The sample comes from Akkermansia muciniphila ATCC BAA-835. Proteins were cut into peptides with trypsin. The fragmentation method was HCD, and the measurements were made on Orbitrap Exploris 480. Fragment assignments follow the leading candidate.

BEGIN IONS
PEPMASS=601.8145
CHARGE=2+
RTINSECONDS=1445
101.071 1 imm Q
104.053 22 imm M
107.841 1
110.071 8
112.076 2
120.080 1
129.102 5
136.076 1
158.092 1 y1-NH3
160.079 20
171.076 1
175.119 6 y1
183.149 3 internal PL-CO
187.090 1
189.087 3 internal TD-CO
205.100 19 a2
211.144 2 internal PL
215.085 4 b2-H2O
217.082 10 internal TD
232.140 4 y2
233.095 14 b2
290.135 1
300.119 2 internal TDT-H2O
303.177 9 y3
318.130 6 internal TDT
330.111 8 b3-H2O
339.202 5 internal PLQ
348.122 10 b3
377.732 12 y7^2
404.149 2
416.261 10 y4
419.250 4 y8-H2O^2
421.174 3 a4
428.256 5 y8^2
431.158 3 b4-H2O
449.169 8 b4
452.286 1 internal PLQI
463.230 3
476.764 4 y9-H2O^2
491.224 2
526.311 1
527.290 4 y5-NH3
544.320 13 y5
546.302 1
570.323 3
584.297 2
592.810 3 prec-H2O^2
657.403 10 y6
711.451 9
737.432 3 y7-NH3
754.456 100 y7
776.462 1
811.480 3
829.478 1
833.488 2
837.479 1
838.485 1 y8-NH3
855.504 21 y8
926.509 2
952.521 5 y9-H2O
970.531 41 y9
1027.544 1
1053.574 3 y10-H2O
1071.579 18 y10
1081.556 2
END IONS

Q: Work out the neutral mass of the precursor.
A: Result 1201.614 Da; calc: (m/z − 1.00728) × 2.

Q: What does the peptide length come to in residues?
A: A total of 11 residues.

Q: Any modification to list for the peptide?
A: No modification to report.

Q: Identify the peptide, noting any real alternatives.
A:
  MTDTPLQIAGR (0.99)

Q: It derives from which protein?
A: Thiazole synthase (thiG, B2UQ18), residues 1 to 11.

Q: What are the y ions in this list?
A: y1, y2, y3, y4, y5, y6, y7, y8, y9 and y10.